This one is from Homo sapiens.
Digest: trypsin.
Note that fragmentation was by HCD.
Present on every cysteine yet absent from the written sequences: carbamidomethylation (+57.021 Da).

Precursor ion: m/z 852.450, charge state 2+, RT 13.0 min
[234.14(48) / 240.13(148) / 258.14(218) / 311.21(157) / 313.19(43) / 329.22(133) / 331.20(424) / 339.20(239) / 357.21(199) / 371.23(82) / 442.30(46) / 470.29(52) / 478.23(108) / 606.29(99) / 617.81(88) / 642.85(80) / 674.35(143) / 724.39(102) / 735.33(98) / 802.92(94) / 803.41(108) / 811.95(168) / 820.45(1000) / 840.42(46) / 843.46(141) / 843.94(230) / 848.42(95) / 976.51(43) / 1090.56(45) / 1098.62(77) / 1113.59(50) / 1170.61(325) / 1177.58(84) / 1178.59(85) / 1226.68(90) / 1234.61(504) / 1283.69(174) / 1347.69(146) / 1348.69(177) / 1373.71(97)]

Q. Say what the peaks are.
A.
- y2 +SK, 234.14
- y3 +P, 331.20
- y4 +M(+15.99), 478.23
- y5 +Q, 606.29
- y6 +E, 735.33
- y7 +L, 848.42
- y8 +K, 976.51
- y9 +N, 1090.56
- y10 +S, 1177.58
- y11 +G, 1234.61
- y11^2, 617.81
- y12 +I, 1347.69
- y12^2, 674.35
- y15^2 +GTV, 802.92
- b3 +VGT, 258.14
- b4 +V, 357.21
- b5 +I, 470.29
- b11, 1098.62
- b12 +Q, 1226.68
- b13 +M(+15.99), 1373.71
- y3-H2O, 313.19
- y10-CH4SO, 1113.59
- y11-CH4SO, 1170.61
- y12-CH4SO, 1283.69
- b3-H2O, 240.13
- b4-H2O, 339.20
- a4, 329.22
- a5, 442.30
- precursor-CH4SO^2, 820.45
- precursor-H2O^2, 843.46
- precursor-NH3^2, 843.94
- int. KLE, 371.23
- y12 isotope, 1348.69

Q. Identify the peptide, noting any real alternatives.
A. VGTVIGSNKLEQM(+15.99)PSK
Match confidence: firm, 99%
Alternatives: n/a

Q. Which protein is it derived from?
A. Poly [ADP-ribose] polymerase 1 (PARP1, P09874), residues 592 to 607.